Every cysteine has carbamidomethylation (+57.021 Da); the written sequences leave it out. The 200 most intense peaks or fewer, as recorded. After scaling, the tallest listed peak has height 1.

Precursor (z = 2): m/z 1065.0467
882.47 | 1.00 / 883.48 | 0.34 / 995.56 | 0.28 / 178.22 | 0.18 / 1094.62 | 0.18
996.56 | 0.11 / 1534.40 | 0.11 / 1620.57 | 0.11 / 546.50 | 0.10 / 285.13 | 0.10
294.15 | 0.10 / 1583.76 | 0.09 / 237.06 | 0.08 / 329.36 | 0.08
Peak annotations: 882.47 is y9, 995.56 is y10, 1094.62 is y11, 883.48 is y9 isotope, 996.56 is y10 isotope
Assignment: SAQLFADACAVIPGGVNSPVR (60%)
Neutral mass: 2128.079 Da

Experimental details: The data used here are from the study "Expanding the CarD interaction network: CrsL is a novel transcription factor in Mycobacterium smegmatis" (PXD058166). The sample originates from Mycolicibacterium smegmatis. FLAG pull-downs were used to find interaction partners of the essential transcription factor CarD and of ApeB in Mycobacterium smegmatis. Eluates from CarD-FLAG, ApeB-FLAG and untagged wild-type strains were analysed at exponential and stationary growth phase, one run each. The sample: material: cells; genotype: wild type (untagged); time: stationary phase (24 h); medium: Middlebrook 7H9 with 0.2% glycerol and 0.05% Tween 80; extract: anti-FLAG immunoprecipitation eluate. The proteins underwent trypsin digestion. Fragment spectra were generated by HCD and measured on Orbitrap Fusion Lumos.